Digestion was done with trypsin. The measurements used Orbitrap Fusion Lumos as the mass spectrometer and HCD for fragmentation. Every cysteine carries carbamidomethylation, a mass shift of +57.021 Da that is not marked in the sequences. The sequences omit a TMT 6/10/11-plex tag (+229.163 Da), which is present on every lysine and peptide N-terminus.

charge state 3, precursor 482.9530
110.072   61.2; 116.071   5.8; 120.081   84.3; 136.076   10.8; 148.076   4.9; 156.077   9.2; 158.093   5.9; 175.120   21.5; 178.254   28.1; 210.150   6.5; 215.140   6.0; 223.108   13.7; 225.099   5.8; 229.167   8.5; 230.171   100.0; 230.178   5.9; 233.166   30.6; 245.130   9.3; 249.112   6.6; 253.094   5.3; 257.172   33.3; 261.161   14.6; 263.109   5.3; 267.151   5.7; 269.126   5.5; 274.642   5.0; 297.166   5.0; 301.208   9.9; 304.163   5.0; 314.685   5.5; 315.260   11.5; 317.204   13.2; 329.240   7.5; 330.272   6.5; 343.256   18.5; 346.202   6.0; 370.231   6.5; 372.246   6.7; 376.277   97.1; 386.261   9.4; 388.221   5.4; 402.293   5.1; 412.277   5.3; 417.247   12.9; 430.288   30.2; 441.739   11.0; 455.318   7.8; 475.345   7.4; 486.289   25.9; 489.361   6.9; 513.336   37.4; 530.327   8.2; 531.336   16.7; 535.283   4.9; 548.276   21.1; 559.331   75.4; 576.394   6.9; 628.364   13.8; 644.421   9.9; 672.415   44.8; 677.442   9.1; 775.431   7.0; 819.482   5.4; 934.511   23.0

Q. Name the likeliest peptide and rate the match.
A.
#1 LSQ[Deamidated]LFDHK (confidence 99%)

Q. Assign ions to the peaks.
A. 110.072 -> immonium H, 120.081 -> immonium F, 225.099 -> internal-DH-CO, 230.171 -> whole tag, 233.166 -> internal-LF-CO, 253.094 -> internal-DH, 257.172 -> y(2)++, 261.161 -> internal-LF, 314.685 -> y(3)++, 315.260 -> a(1), 343.256 -> b(1), 376.277 -> y(1), 388.221 -> y(4)++, 402.293 -> a(2), 412.277 -> b(2)-H2O, 430.288 -> b(2), 513.336 -> y(2), 531.336 -> a(3), 559.331 -> b(3), 628.364 -> y(3), 644.421 -> a(4), 672.415 -> b(4), 775.431 -> y(4), 819.482 -> b(5), 934.511 -> b(6)

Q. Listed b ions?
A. b1, b2, b3, b4, b5 and b6.